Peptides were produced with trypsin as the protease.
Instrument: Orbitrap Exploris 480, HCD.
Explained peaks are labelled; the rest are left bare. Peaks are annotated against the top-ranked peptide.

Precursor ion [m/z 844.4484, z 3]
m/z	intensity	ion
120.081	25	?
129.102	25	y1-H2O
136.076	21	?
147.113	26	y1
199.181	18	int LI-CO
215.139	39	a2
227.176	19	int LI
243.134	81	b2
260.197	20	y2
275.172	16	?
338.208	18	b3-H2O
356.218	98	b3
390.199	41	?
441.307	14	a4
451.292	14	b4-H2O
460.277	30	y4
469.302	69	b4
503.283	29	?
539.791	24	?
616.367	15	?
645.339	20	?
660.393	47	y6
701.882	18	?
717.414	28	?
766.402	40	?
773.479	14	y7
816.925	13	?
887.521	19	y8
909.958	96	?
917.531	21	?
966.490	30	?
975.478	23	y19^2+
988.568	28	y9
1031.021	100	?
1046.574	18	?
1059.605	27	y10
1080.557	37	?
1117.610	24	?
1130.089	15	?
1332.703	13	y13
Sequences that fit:
1. ELIIIPTTC(+57.02)GTGSEATNISIAELK (99%)
Modified residues: carbamidomethylation on C9; Chemical formula: C109H187N27O39S; Theoretical neutral mass: 2530.3200 Da; Precursor error: +1.3 ppm; Explained intensity: 50%; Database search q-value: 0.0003; Measured neutral mass: 2530.323 Da; Order not shown by the fragments: E1-L2, P6-T11, G12-E14, S19-I20, A21-E22